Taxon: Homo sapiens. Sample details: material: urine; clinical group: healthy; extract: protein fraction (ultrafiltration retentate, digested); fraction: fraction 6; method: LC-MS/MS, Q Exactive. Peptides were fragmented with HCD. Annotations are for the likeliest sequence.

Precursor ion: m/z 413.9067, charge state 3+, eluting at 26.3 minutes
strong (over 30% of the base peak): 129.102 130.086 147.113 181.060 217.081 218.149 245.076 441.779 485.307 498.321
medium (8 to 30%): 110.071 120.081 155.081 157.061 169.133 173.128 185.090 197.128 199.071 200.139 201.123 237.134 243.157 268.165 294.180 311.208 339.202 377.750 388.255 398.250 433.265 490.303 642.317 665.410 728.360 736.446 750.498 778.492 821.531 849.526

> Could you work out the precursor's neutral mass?
In daltons, 1238.698, from (m/z − 1.00728) × 3.

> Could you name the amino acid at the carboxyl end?
Residue: lysine (K).

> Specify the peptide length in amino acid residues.
Residue count: 11.

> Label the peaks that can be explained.
147.113 = y1 +K; 218.149 = y2 +A; 388.255 = y4 +GL; 485.307 = y5 +P; 243.157 = y5++; 377.750 = y7++ +RL; 441.779 = y8++ +Q; 498.321 = y9++ +I; 245.076 = b2 +DE; 642.317 = b5 +IQR; 129.102 = y1-H2O; 130.086 = y1-NH3; 200.139 = y2-H2O; 201.123 = y2-NH3; 433.265 = y8-NH3++; 217.081 = a2; 155.081 = int. PG; 268.165 = int. LPG; 339.202 = int. PGLA; 398.250 = int. IQR

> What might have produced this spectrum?
1) DEIQRLPGLAK (confident)

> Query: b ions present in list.
b2 and b5.

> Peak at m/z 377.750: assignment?
m/z 377.750 corresponds to y7++, i.e. the last 7 residues (RLPGLAK), charge 2+.

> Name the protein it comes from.
Lysosomal protective protein (CTSA, P10619), residues 33 to 43.